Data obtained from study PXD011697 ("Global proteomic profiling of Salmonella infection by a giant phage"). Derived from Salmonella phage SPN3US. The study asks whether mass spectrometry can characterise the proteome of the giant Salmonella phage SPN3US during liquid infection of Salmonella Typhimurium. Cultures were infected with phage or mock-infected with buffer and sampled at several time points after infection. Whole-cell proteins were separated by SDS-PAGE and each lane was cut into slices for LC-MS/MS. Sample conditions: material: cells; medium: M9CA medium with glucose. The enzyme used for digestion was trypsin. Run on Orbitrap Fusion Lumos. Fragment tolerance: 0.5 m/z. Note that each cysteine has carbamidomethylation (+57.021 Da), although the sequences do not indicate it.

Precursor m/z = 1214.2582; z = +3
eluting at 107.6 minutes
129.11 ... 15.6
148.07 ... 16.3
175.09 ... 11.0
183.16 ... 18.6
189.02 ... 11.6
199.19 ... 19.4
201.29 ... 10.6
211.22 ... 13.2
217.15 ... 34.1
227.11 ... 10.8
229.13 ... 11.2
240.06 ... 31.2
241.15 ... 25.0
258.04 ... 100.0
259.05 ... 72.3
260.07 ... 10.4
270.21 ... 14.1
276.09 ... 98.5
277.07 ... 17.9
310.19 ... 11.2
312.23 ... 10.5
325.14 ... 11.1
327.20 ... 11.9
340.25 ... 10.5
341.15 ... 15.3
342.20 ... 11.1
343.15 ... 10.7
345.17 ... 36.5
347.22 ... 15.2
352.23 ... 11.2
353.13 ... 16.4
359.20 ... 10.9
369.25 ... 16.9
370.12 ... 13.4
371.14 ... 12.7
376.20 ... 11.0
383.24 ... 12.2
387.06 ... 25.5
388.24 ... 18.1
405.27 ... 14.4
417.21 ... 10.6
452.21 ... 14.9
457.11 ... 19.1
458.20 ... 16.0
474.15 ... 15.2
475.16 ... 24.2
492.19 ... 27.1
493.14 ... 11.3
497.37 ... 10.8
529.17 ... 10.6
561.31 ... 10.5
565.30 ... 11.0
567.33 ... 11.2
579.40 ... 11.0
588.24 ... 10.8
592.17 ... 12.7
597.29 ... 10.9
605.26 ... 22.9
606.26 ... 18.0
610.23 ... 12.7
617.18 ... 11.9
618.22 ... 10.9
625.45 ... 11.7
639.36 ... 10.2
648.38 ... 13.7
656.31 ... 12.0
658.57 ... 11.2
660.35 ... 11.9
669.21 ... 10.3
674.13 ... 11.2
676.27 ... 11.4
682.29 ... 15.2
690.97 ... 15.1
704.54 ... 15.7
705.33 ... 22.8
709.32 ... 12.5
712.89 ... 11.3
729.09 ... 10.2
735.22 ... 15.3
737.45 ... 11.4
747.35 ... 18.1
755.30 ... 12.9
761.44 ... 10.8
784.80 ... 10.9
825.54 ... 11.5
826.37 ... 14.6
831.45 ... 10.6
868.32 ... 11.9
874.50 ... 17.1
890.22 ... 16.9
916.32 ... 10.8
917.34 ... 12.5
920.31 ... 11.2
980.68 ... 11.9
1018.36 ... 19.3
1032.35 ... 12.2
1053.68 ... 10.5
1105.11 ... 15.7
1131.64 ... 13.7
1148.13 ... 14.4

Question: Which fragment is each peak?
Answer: 148.07 is y1; 276.09 is y2; 405.27 is y3; 492.19 is y4; 605.26 is y5; 676.27 is y6; 747.35 is y7; 229.13 is b2; 735.22 is b6; 920.31 is b8; 648.38 is b11^2; 761.44 is b13^2; 874.50 is b15^2; 980.68 is b17^2; 474.15 is y4-H2O; 475.16 is y4-NH3; 588.24 is b5-H2O or y5-NH3; 493.14 is y4 13C

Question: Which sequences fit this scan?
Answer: LDETM(+15.99)EGKLDM(+15.99)LIEPIVQEHQADLLAALSEQE (near certain)

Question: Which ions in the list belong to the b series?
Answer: b2, b6, b8, b11, b13, b15 and b17.

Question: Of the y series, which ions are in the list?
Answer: y1, y2, y3, y4, y5, y6 and y7.